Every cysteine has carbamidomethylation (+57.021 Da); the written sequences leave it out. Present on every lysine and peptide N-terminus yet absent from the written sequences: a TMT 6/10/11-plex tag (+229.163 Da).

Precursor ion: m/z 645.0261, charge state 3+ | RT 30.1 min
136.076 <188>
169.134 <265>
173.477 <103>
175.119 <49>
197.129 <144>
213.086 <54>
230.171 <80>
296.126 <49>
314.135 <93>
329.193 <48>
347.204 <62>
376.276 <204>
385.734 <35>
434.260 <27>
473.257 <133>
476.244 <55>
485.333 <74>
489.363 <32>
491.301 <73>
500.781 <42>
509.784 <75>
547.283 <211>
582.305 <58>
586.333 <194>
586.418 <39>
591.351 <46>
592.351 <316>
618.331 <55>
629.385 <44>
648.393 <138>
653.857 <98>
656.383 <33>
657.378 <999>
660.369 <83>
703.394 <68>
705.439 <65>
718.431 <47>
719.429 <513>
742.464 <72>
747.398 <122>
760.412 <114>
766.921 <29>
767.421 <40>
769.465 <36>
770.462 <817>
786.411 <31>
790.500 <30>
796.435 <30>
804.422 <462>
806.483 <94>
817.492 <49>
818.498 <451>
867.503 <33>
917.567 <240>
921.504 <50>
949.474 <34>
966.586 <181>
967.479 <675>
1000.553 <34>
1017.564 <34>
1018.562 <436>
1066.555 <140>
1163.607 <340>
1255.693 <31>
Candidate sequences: {"NEIAIPVYGSIAEATR": 0.99}
Modifications: only the fixed ones | Molecular formula: C83[13C]4H142N21[15N]O27 | Explained intensity: 58% | Bonds covered: 13 of 15 | Organism: Chlamydomonas reinhardtii | Observed mass: 1932.056 Da
Interpreted peaks: 136.08: immonium Y, 169.13: int. PV-CO, 175.12: y(1)+, 197.13: int. PV, 230.17: intact tag, 329.19: y(3)-H2O+, 347.20: y(3)+, 473.26: b(2)+, 476.24: y(4)+, 547.28: y(5)+, 582.31: y(11)++, 586.33: b(3)+, 629.39: a(4)+, 657.38: b(4)+, 660.37: y(6)+, 742.46: a(5)+, 747.40: y(7)+, 770.46: b(5)+, 786.41: y(8)-H2O+, 804.42: y(8)+, 949.47: y(9)-H2O+, 966.59: b(7)+, 967.48: y(9)+, 1066.56: y(10)+, 1163.61: y(11)+, 1255.69: b(10)-H2O+

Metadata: Taxonomy: Chlamydomonas reinhardtii. The sample: material: extracellular vesicles from culture medium. The protein sample was treated with trypsin for digestion. Spectra were recorded on Orbitrap Fusion using HCD fragmentation.